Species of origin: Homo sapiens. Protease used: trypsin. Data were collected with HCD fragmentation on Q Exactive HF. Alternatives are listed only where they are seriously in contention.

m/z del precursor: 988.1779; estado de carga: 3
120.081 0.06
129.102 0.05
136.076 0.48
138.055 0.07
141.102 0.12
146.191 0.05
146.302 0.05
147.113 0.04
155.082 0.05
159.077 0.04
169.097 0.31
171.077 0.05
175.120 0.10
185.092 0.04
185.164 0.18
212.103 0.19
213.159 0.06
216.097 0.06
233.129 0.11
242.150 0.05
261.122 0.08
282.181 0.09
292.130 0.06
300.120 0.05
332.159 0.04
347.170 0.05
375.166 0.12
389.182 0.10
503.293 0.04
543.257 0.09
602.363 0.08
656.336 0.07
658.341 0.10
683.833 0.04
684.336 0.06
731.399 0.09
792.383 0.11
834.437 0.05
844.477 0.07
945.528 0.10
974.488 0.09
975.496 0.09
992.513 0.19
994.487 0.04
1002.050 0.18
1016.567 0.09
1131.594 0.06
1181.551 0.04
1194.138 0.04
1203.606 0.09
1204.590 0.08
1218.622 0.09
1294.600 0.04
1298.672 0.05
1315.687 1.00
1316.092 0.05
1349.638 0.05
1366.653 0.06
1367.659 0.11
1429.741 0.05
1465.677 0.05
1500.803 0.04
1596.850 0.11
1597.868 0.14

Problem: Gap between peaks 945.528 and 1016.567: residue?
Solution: Observed 71.039, residue mass 71.037, matched to alanine (A).

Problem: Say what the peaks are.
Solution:
175.120,y1
503.293,y4
602.363,y5
731.399,y6
844.477,y7
945.528,y8
1016.567,y9
1131.594,y10
1218.622,y11
1315.687,y12
658.341,y12²⁺
1596.850,y15
159.077,b2
347.170,b6²⁺
792.383,b7
992.513,b9
1203.606,b11
1366.653,b12
683.833,b12²⁺
1298.672,y12-NH3
1429.741,y26-NH3²⁺
974.488,b9-H2O
1349.638,b12-NH3
141.102,int(PA-CO)
169.097,int(PA)
185.092,int(PS)
212.103,int(PN)
216.097,int(QS)
233.129,int(YP-CO)
261.122,int(YP)
282.181,int(PAI)
300.120,int(PSD)
332.159,int(YPA)
375.166,int(PNY)
543.257,int(PNYPA)
656.336,int(PNYPAI)
136.076,imm Y
684.336,b12²⁺ iso1
975.496,b9-H2O iso1

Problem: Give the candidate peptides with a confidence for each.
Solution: SAYQDKVSLPNYPAIPSDATLEVQSLR [99%]

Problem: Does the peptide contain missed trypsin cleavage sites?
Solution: 1 altogether: after K6.

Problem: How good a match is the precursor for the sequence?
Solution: theoretical_mz=988.1767; error=+1.2 ppm.

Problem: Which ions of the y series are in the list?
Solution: y1, y4, y5, y6, y7, y8, y9, y10, y11, y12 and y15.

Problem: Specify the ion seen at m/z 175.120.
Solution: The ion at m/z 175.120 is y1, corresponding to the last residue (R), charge 1+.